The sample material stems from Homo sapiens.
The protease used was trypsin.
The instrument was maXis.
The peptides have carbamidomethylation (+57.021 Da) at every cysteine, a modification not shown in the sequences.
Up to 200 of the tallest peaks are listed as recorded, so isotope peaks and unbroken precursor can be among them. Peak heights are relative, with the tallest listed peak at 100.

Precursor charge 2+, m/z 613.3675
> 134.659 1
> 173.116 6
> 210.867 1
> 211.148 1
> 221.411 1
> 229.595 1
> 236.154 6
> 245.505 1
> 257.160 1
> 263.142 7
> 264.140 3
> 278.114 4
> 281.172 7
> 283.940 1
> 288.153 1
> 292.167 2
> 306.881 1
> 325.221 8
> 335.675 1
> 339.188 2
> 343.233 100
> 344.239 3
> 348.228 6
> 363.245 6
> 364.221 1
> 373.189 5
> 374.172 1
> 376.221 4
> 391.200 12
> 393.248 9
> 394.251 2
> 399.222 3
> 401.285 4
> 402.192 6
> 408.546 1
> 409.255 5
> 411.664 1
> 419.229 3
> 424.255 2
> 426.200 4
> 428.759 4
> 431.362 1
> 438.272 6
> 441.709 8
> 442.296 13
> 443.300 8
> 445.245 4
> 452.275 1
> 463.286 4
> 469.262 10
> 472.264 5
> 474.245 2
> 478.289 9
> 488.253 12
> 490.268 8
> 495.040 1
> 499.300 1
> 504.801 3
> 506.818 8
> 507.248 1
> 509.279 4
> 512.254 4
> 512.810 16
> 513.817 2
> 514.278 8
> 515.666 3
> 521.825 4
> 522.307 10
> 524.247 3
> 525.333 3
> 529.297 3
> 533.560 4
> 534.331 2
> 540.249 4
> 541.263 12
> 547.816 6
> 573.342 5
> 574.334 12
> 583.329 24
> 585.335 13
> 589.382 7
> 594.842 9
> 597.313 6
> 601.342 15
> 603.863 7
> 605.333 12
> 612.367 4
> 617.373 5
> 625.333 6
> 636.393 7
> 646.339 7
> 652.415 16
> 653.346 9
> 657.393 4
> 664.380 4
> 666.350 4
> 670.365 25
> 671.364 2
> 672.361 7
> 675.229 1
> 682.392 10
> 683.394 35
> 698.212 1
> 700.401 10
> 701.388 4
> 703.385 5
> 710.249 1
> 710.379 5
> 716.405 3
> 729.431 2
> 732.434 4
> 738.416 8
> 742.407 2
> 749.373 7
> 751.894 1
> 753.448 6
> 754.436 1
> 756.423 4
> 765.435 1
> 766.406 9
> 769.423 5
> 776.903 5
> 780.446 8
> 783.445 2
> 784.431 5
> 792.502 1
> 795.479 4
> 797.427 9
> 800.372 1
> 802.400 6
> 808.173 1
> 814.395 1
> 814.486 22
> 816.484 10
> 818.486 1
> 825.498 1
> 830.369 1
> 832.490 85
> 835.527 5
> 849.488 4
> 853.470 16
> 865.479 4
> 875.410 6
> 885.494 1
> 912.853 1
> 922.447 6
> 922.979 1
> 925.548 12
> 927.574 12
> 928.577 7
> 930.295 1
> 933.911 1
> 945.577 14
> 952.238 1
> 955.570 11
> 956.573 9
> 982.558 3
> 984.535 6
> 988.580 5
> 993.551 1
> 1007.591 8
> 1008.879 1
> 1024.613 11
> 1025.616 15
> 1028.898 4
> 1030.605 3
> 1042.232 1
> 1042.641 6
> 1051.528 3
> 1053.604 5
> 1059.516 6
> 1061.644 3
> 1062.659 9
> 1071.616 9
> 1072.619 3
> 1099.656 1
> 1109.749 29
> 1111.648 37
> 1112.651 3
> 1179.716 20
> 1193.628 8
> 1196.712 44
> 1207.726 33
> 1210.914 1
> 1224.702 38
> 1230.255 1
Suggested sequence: no confident match
Precursor neutral mass: 1224.720 Da